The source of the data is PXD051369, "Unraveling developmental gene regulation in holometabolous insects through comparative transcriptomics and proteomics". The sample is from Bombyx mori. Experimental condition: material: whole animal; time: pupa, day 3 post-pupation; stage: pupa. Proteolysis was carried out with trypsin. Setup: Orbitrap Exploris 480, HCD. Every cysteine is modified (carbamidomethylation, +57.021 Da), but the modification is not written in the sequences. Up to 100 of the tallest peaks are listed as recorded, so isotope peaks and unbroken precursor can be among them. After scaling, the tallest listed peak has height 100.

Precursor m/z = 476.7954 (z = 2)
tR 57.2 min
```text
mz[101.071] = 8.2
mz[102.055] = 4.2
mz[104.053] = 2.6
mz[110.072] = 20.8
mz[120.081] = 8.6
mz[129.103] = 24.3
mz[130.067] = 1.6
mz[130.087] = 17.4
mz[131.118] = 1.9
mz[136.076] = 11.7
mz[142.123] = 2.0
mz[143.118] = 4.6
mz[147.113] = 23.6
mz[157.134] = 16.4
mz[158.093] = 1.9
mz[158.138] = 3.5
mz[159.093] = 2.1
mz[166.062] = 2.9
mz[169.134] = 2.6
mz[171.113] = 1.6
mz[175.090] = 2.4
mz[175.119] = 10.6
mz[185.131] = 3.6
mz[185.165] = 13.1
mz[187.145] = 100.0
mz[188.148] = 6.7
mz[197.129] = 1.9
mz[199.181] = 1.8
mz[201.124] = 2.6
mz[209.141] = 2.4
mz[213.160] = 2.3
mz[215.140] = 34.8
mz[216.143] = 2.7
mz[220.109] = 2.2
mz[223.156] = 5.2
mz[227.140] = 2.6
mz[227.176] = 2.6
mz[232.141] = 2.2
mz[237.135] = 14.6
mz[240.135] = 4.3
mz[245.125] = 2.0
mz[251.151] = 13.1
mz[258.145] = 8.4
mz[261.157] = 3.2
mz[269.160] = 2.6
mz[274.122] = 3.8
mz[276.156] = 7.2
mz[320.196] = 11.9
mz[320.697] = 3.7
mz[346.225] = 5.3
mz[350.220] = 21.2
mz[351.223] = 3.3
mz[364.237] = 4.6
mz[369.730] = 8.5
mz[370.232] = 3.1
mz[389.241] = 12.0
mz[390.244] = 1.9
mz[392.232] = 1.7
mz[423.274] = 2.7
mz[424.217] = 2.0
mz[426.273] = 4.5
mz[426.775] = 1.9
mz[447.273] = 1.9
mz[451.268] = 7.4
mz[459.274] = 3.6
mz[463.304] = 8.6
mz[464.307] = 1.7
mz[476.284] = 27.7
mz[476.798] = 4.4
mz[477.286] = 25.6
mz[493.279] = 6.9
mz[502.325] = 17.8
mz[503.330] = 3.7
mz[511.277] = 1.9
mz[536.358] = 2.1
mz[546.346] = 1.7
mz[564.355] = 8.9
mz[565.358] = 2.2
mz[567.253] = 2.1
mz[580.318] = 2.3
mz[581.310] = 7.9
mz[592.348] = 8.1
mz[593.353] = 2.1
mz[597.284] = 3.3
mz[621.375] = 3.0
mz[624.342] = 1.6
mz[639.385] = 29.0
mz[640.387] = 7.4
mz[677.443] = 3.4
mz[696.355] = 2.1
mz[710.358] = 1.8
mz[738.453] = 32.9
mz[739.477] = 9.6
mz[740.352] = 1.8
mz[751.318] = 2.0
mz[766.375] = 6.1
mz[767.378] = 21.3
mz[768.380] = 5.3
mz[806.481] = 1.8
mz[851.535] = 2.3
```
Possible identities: {"TLVHLLEK": "confident"}
Calculated mass: 951.5753 Da
Precursor mass error: +1.0 ppm
Explained intensity: 67%
Cleavages seen: 7 of 7
Source protein: ATPase V1 complex subunit H C-terminal domain-containing protein (733031, A0A8R2M4V1)
Organism: Bombyx mori
Precursor neutral mass: 951.576 Da
Identified fragments: 147.11 is y1, 276.16 is y2, 389.24 is y3, 502.33 is y4, 639.39 is y5, 320.20 is y5 2+, 738.45 is y6, 369.73 is y6 2+, 851.54 is y7, 426.27 is y7 2+, 215.14 is b2, 451.27 is b4, 564.36 is b5, 677.44 is b6, 806.48 is b7, 129.10 is y1-H2O, 130.09 is y1-NH3, 258.15 is y2-H2O, 621.38 is y5-H2O, 197.13 is b2-H2O, 546.35 is b5-H2O, 187.15 is a2, 423.27 is a4, 536.36 is a5, 476.80 is precursor 2+, 185.17 is int(LV-CO), 199.18 is int(LL-CO), 209.14 is int(VH-CO), 213.16 is int(LV), 223.16 is int(HL-CO), 227.18 is int(LL), 237.14 is int(VH), 251.15 is int(HL), 350.22 is int(LVH), 364.24 is int(HLL), 463.30 is int(LVHL), 493.28 is int(HLLE), 102.06 is Imm-E, 110.07 is Imm-H, 188.15 is a2 isotope, 216.14 is b2 isotope, 320.70 is y5 2+ isotope, 351.22 is int(LVH) isotope, 370.23 is y6 2+ isotope, 390.24 is y3 isotope, 426.78 is y7 2+ isotope, 464.31 is int(LVHL) isotope, 503.33 is y4 isotope, 565.36 is b5 isotope, 640.39 is y5 isotope